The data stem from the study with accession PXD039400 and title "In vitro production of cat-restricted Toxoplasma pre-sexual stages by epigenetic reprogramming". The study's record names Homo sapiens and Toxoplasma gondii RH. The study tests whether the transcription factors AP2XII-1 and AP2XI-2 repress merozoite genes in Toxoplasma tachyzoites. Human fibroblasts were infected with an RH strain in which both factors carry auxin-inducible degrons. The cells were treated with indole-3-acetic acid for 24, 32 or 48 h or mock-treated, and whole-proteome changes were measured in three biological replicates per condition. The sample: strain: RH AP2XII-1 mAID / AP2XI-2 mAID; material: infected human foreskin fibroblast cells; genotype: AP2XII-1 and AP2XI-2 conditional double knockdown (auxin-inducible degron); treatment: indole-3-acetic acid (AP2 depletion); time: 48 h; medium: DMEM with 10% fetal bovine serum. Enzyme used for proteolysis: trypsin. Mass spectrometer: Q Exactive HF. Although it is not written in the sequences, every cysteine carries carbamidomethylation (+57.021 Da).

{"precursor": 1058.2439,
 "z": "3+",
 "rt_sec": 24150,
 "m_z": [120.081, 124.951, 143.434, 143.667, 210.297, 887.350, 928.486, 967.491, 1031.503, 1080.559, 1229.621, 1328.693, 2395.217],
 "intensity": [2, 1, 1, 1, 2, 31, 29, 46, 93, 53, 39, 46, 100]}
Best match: FVQDPEIVTAEVLFLILTLSNVFVM[+15.9949]YR
Conf.: low
Neutral mass: 3171.710 Da
Ion assignments: 120.081 is immonium F, 928.486 is b(8)+, 1031.503 is y(8)+, 1229.621 is b(11)+, 1328.693 is b(12)+